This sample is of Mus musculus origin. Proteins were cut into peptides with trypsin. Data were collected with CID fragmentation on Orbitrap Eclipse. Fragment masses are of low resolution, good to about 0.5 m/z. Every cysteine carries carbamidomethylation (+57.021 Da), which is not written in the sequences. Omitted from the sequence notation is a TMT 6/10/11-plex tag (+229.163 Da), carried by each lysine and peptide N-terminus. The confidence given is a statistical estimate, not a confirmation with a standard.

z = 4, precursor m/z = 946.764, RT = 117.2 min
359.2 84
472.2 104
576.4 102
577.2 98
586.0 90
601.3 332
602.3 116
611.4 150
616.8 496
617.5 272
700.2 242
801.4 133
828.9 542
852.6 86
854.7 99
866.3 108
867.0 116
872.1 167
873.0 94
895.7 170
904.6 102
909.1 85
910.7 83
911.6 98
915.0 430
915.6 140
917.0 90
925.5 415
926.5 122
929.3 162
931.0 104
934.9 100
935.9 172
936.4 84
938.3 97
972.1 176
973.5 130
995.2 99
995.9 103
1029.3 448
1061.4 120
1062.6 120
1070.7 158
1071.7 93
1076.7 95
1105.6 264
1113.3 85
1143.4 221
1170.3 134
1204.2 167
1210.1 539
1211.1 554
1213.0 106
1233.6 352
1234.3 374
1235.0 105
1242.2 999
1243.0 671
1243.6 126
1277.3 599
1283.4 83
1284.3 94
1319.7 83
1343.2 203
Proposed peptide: EIEVTATQSIPSLLLEETPRDGVSRQEEAK
Assignment confidence: strong
PTMs: only the fixed ones
Chemical formula: C157[13C]8H277N41[15N]2O57
Intensity explained: 26%
Order taken from the database: E1-I2, A6-T7, Q8-S9, P11-D21, G22-E28, A29-K30
Peak identities: 616.8 y9^2, 1242.2 y20^2, 866.3 y21^3, 995.2 y25^3, 472.2 b2, 601.3 b3, 700.2 b4, 801.4 b5, 973.5 b7, 1113.3 b28^3, 1210.1 b20-H2O^2, 359.2 b1 or y1-NH3, 602.3 b3 M+1